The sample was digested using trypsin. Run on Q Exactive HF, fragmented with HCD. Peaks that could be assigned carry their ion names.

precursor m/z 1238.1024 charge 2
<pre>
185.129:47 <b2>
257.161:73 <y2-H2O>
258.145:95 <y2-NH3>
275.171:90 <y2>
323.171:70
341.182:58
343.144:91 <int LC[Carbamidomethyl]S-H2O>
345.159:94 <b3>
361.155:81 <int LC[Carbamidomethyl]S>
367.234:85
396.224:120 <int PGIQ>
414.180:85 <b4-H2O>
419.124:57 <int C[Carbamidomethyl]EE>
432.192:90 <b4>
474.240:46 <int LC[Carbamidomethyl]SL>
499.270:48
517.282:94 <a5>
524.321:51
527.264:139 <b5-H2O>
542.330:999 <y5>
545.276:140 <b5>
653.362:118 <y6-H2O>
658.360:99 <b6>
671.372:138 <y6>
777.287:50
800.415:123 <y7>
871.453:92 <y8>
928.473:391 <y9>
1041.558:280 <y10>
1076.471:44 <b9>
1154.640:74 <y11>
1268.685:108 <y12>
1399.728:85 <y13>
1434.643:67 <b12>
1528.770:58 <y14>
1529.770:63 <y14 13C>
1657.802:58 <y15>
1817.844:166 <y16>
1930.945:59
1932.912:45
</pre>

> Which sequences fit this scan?
ALC[Carbamidomethyl]SLIC[Carbamidomethyl]EEMNILGAEEPGIQK
Confidence: 0.99

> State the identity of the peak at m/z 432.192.
m/z 432.192, ion b4, the first 4 residues (ALCS), charge 1+.

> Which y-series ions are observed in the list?
y2, y5, y6, y7, y8, y9, y10, y11, y12, y13, y14, y15 and y16.

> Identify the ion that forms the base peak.
m/z 542.330 = y5; the last 5 residues (PGIQK), charge 1+.

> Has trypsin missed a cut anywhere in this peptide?
The peptide contains none.